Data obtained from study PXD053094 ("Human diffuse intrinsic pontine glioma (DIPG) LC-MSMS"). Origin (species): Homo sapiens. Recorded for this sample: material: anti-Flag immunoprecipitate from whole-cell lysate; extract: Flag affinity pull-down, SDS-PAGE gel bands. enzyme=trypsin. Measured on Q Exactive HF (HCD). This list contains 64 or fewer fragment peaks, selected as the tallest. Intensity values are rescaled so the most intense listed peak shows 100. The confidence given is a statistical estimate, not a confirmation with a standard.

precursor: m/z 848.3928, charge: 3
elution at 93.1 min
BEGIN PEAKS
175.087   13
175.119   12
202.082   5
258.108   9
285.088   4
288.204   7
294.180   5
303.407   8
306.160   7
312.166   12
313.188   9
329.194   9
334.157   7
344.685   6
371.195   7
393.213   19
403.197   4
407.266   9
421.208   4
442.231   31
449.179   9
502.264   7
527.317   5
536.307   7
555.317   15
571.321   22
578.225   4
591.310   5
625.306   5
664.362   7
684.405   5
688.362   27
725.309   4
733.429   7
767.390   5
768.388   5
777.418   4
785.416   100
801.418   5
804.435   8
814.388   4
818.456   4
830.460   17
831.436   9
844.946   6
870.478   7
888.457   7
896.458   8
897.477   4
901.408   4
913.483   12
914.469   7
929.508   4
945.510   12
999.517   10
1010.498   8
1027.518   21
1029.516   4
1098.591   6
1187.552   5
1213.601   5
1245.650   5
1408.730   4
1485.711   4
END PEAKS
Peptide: FWDEFGYLSANWNQPPSSELR
Chance of being right: 99%
PTMs: none; Chemical formula: C118H159N29O35; Matched intensity: 44%; Bonds covered: 12 of 20; Taxon: Homo sapiens; Order taken from the database: F1-W2, F5-L8, S9-N11, S17-E19
Interpreted peaks:
175.119 y1
288.204 y2
306.160 a2
334.157 b2
344.685 y6++
393.213 y7++
421.208 internal GYLS
449.179 b3
578.225 b4
591.310 y5
688.362 y6
768.388 y7-NH3
785.416 y7
896.458 y8-NH3
913.483 y8
1010.498 y9-NH3
1027.518 y9
1213.601 y10
1485.711 y13